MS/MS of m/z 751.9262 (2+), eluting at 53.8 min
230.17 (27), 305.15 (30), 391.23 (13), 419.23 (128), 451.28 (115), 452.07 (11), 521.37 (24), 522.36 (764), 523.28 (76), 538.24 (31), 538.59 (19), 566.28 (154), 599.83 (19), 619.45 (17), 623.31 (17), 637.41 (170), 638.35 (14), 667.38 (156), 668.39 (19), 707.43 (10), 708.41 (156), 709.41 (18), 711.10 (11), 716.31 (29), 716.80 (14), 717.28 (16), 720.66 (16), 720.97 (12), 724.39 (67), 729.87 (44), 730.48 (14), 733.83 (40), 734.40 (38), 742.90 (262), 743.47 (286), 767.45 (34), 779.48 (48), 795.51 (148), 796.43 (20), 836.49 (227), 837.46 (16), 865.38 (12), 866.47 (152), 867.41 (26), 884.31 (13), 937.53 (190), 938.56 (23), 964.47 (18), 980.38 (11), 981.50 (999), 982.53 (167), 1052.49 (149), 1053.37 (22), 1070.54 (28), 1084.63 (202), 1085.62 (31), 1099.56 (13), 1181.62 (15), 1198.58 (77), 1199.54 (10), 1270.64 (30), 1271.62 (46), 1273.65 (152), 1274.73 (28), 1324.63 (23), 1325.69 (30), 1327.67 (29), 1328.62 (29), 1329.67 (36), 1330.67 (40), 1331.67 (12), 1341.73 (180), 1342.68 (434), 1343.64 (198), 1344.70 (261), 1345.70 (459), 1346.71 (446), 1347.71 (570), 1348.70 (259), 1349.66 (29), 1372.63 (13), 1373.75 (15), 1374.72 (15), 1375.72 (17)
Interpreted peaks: 419.23 b1; 451.28 y1; 522.36 y2; 523.28 y2 isotope; 538.24 a2; 566.28 b2; 637.41 y3; 638.35 y3 isotope; 667.38 b3; 668.39 b3 isotope; 708.41 y4; 709.41 y4 isotope; 724.39 b4; 742.90 parent-H2O++; 767.45 a5; 779.48 y5; 795.51 b5; 796.43 b5 isotope; 836.49 y6; 837.46 y6 isotope; 866.47 b6; 867.41 b6 isotope; 937.53 y7; 938.56 y7 isotope; 981.50 b7; 982.53 b7 isotope; 1052.49 b8; 1053.37 b8 isotope; 1084.63 y8; 1085.62 y8 isotope
Sequences that fit: {"[+304.2071]-NFTGAADAK[+304.2071]": 0.99}
Precursor error: -0.5 ppm
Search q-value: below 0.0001
Protein match: Peptidase S8/S53 domain-containing protein (KY5_3092, A0A291Q8I4)
Measured neutral mass: 1501.838 Da

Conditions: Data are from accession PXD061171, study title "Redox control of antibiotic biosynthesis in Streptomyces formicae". Sample: Streptomyces formicae. Digestion of the proteins employed trypsin. Fragmentation by CID; spectra measured on Orbitrap Eclipse. Fragments were measured at unit resolution, so match them within 0.5 m/z.